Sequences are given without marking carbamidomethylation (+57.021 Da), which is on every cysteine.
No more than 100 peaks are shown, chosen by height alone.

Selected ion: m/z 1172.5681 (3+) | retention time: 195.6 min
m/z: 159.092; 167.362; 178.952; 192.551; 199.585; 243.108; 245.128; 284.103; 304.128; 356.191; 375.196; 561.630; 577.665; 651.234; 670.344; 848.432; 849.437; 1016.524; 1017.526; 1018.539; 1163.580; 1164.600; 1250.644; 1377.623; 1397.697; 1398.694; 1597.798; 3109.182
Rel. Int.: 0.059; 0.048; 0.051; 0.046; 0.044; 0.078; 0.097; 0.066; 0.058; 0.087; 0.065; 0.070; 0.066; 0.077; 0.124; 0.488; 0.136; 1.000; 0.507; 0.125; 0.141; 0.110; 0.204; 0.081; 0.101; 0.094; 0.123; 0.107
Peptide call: LSGTESISENDPFWNQLLSFSFPAPTSSSELK
ID confidence: uncertain, 60%
Not ruled out: none of these (uncertain, 40%)
Neutral mass: 3514.682 Da
Labelled peaks: imm. W 159.092 | int. NQ 243.108 | int. PF 245.128 | int. NQL 356.191 | b7-H2O+ 670.344 | y8+ 848.432 | y8+ iso1 849.437 | y10+ 1016.524 | y10+ iso1 1017.526 | y11+ 1163.580 | y12+ 1250.644 | b13+ 1377.623 | y13+ 1397.697 | y13+ iso1 1398.694 | y15+ 1597.798

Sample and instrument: The sample was obtained from Homo sapiens. Recorded for this sample: strain: HEK-293; material: cells; method: Q Exactive shotgun LC-MS/MS. Proteolysis: trypsin. Tandem mass spectra were obtained by HCD.